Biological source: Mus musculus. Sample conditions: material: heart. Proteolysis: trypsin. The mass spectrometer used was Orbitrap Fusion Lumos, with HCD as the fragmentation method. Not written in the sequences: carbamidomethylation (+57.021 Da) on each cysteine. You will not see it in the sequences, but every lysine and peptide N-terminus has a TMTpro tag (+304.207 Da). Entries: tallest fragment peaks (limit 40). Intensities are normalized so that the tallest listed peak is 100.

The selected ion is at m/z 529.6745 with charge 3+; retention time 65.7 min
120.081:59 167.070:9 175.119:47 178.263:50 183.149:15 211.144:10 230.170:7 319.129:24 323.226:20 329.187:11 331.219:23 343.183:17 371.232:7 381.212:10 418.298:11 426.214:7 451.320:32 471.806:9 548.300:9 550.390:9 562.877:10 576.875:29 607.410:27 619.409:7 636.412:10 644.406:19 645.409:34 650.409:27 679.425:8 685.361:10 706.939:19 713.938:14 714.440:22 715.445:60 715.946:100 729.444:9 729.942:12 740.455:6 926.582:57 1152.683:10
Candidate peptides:
1. ISRPIAPIFIR (99%)
Modified residues: only the fixed ones; Molecular formula: C69[13C]7H128N18[15N]2O16; Theoretical neutral mass: 1585.9993 Da; Precursor error: +1.5 ppm; Explained intensity: 41%; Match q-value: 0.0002; Species: Mus musculus; Observed mass: 1586.002 Da
Assigned peaks:
imm(F): 120.081
y1: 175.119
PI-CO internal: 183.149
PI internal: 211.144
b3 2+: 331.219
b4-NH3 2+: 371.232
b1: 418.298
b6 2+: 471.806
b8 2+: 576.875
b3-NH3: 644.406
y5: 645.409
b9 2+: 650.409
y8: 926.582
y10-NH3: 1152.683